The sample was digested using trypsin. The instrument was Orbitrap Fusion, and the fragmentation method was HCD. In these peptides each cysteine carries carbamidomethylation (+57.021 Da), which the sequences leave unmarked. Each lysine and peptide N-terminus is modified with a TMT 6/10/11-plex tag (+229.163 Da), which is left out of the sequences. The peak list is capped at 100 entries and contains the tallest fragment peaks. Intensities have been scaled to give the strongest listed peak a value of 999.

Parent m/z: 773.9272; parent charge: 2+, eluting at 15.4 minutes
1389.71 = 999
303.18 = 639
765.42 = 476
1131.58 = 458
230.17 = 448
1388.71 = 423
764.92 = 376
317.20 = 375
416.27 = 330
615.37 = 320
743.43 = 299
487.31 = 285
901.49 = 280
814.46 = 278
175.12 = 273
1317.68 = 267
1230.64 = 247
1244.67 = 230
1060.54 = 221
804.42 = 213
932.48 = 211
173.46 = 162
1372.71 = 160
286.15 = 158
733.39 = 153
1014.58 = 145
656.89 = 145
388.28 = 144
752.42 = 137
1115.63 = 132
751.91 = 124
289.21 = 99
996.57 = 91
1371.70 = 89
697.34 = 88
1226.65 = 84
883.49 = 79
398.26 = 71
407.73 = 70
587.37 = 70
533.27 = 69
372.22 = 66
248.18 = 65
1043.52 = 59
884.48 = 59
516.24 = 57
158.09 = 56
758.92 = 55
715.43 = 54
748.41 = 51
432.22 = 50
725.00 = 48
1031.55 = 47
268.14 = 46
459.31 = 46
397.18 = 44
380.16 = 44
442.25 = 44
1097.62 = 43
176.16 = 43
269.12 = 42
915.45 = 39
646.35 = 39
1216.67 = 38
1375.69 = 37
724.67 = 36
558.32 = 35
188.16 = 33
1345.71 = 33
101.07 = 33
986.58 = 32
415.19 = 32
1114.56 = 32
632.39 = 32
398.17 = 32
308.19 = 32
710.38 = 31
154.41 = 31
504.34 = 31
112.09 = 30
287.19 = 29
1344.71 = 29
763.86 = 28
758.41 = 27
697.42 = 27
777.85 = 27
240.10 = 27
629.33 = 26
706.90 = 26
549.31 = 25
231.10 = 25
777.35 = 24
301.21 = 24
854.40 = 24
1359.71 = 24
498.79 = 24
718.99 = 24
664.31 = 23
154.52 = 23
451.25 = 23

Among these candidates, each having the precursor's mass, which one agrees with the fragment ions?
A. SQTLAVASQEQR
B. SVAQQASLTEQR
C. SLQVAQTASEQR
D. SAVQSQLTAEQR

Choice B (SVAQQASLTEQR). b and y ions matched: 8 for A, 21 for B, 8 for C and 12 for D.

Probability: 99%
Matched peaks: immonium Q = 101.07, immonium R-NH3 = 112.09, y1-NH3 = 158.09, y1 = 175.12, tag ion = 230.17, TE internal = 231.10, y2-NH3 = 286.15, a1 = 289.21, y2 = 303.18, b1 = 317.20, a2 = 388.28, b2-H2O = 398.26, y3-NH3 = 415.19, b2 = 416.27, y3 = 432.22, a3 = 459.31, b3 = 487.31, y4-NH3 = 516.24, y4 = 533.27, a4 = 587.37, b4 = 615.37, y5-NH3 = 629.33, y5 = 646.35, a5 = 715.43, y6 = 733.39, b5 = 743.43, precursor-H2O++ = 764.92, precursor-NH3++ = 765.42, y7 = 804.42, b6 = 814.46, b7-H2O = 883.49, b7 = 901.49, y8-NH3 = 915.45, y8 = 932.48, a8 = 986.58, b8-H2O = 996.57, b8 = 1014.58, y9-NH3 = 1043.52, y9 = 1060.54, b9-H2O = 1097.62, y10-NH3 = 1114.56, b9 = 1115.63, y10 = 1131.58, a10 = 1216.67, b10-H2O = 1226.65, y11 = 1230.64, b10 = 1244.67